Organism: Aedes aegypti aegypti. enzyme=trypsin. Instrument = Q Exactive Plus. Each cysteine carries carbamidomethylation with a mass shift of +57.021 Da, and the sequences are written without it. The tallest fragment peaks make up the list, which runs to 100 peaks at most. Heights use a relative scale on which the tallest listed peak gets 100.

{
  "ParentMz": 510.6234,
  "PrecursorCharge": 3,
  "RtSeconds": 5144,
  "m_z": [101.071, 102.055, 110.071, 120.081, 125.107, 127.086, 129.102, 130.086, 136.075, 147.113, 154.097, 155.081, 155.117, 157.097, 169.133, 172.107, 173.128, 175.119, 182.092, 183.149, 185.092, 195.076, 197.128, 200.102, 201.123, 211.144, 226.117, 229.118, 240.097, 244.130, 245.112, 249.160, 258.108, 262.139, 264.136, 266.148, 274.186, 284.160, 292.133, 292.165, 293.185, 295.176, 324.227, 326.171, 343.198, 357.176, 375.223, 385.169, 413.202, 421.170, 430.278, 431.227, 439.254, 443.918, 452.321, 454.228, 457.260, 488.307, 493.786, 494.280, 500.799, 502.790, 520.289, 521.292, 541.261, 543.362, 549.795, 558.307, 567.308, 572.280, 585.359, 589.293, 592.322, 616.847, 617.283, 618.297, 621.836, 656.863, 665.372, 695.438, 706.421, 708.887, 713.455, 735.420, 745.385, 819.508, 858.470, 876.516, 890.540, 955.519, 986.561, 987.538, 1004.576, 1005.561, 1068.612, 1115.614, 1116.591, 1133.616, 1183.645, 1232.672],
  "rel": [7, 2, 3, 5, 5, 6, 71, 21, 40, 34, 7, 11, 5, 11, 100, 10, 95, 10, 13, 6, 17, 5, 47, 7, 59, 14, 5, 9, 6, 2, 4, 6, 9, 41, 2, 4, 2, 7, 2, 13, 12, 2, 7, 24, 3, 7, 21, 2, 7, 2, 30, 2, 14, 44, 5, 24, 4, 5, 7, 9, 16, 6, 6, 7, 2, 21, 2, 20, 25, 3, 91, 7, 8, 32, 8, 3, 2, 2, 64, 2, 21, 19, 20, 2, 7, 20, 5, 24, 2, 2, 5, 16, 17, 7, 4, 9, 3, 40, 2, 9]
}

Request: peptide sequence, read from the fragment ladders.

At charge 3+, a precursor m/z of 510.6234 gives a neutral mass of 1528.848 Da.

y ions: C-terminus first, starting mass water plus a proton (19.018):
y1 147.113: +128.095 = K
y2 262.139: +115.026 = D
y3 375.223: +113.084 = L/I
y4 488.307: +113.084 = L/I
y5 585.359: +97.052 = P
y6 713.455: +128.096 = K
y7 876.516: +163.061 = Y
y8 1004.576: +128.060 = Q
y9 1133.616: +129.040 = E
Subtract the last y ion from the whole peptide (MH+): 396.24 = an unassigned stretch

The steps fix [gap 396.24]EQYKPLLDK, where a mass stands for residues that they leave open. Leu and Ile weigh the same, so both are written L.

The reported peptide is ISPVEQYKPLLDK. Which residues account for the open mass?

396.24 Da is ISPV, whose residues add up to 396.237.
Whole peptide: calculated 1528.850 Da, measured 1528.848.

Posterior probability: 99%
Assigned peaks: int PV-CO = 169.133, a2 = 173.128, y5 = 585.359, y1-H2O = 129.102, y11 2+ = 665.372, b2 = 201.123, int PV = 197.128, y11 3+ = 443.918, y2 = 262.139, imm(Y) = 136.075, y9 = 1133.616, y1 = 147.113, y10 2+ = 616.847, y9 2+ = 567.308, int PVEQ = 454.228, int PVE = 326.171, y7 = 876.516, y3 = 375.223, y1-NH3 = 130.086, y9-H2O 2+ = 558.307, y6 = 713.455, y12 2+ = 708.887, y8 = 1004.576, int SP = 185.092, int PL = 211.144, int PLLD = 439.254, int YK = 292.165, y5 2+ = 293.185, int SP-CO = 157.097, int EQ = 258.108, int VE = 229.118, y8-NH3 2+ = 494.280, y9-H2O = 1115.614, int SPVE = 413.202, imm(Q) = 101.071, int VEQ = 357.176, int PVEQYK = 745.385, y8-H2O 2+ = 493.786, int SPV = 284.160, int PLL = 324.227, int PL-CO = 183.149, int EQ-H2O = 240.097, y8 2+ = 502.790, int KPLL = 452.321, y4 = 488.307, y8-H2O = 986.561, y2-NH3 = 245.112, int SPV-H2O = 266.148, y9-NH3 = 1116.591, y11-NH3 2+ = 656.863, y2-H2O = 244.130, imm(E) = 102.055, y6-H2O = 695.438, int EQY = 421.170